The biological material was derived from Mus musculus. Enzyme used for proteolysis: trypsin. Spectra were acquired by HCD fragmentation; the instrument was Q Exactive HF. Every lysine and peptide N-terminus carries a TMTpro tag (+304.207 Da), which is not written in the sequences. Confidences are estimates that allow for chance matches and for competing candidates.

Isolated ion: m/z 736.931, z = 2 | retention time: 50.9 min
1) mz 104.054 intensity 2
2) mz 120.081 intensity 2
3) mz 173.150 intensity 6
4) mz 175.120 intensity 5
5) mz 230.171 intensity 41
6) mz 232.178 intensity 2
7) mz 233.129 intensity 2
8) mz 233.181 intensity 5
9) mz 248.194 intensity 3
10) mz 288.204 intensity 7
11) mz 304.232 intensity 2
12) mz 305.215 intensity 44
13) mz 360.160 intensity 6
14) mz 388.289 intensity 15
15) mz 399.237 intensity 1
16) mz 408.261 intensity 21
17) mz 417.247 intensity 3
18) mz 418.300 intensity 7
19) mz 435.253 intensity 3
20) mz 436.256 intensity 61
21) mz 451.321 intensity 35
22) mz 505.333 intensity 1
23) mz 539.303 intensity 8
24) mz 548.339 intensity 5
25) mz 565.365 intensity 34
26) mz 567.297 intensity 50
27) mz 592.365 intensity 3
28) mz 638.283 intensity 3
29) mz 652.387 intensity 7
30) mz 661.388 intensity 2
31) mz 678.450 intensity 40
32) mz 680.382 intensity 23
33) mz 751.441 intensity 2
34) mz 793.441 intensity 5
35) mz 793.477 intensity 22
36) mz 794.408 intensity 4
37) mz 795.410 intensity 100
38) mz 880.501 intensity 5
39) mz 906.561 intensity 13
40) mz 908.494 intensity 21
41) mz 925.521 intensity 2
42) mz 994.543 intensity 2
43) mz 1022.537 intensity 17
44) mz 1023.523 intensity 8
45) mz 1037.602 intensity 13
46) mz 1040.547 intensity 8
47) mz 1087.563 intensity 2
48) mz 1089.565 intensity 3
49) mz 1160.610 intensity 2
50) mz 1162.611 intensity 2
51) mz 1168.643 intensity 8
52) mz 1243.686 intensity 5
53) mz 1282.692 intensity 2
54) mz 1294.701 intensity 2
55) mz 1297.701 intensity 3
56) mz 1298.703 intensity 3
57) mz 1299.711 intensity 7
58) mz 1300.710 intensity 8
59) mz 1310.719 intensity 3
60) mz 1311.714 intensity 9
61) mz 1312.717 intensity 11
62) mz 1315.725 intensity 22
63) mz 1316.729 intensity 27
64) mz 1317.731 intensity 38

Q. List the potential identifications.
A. MMLDLNK
ID confidence: firm

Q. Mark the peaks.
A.
795.410	b4
436.256	b1
567.297	b2
305.215	whole tag
678.450	y3
451.321	y1
565.365	y2
680.382	b3
793.477	y4
908.494	b5
408.261	a1
1022.537	b6
906.561	y5
1037.602	y6
539.303	a2
652.387	a3
360.160	int(MLD)
548.339	y2-NH3
880.501	a5
104.054	imm(M)
994.543	a6

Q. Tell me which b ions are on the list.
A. b1, b2, b3, b4, b5 and b6.